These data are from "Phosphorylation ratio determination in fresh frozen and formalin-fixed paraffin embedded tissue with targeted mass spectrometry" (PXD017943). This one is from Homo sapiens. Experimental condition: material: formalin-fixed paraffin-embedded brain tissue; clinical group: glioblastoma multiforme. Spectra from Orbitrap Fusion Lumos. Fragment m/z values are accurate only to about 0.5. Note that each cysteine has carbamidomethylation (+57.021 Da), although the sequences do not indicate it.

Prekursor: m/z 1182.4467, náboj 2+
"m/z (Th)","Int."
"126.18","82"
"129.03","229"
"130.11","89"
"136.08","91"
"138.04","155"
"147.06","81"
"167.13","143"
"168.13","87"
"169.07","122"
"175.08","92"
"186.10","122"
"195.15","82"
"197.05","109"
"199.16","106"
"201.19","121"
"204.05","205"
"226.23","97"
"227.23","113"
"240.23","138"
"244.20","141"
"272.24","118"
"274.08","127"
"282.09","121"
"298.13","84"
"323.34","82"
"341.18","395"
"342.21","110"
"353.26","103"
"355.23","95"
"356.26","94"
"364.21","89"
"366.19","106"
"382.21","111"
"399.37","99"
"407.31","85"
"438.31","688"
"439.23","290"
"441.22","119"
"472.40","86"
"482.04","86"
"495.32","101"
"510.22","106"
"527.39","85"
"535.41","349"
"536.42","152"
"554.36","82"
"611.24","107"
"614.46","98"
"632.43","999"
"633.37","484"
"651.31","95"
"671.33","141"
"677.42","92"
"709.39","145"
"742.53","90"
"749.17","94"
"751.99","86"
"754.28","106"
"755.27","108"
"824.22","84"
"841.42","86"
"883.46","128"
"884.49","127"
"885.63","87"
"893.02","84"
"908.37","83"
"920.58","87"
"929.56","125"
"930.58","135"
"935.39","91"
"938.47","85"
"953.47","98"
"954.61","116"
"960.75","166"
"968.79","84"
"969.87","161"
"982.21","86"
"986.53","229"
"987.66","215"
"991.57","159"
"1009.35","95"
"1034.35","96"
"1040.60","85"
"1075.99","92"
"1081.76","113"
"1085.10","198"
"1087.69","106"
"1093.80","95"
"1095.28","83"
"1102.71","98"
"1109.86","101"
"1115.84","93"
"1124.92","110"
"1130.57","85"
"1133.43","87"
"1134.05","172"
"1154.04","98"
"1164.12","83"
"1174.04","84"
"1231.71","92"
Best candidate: DDPS[Phospho]DVT[Phospho]DEDEGPAEPPPPPK
P(correct): 0.99
Elemental formula: C93H140N22O46P2
Calculated monoisotopic mass: 2362.8767 Da
Mass error: +0.9 ppm
Species: Homo sapiens
Neutral mass: 2362.879 Da
Residues whose order the peaks leave open: D2-S4, D5-V6, T7-E11, P13-E15
Fragment assignments:
y1: 147.06
y2-H2O: 226.23
y2: 244.20
y3: 341.18
y4: 438.31
y5: 535.41
y5 iso1: 536.42
b6-H3PO4: 611.24
y6: 632.43
y6 iso1: 633.37
b6: 709.39
y9: 929.56
y17 2+: 935.39
y10: 986.53
y20 2+: 1124.92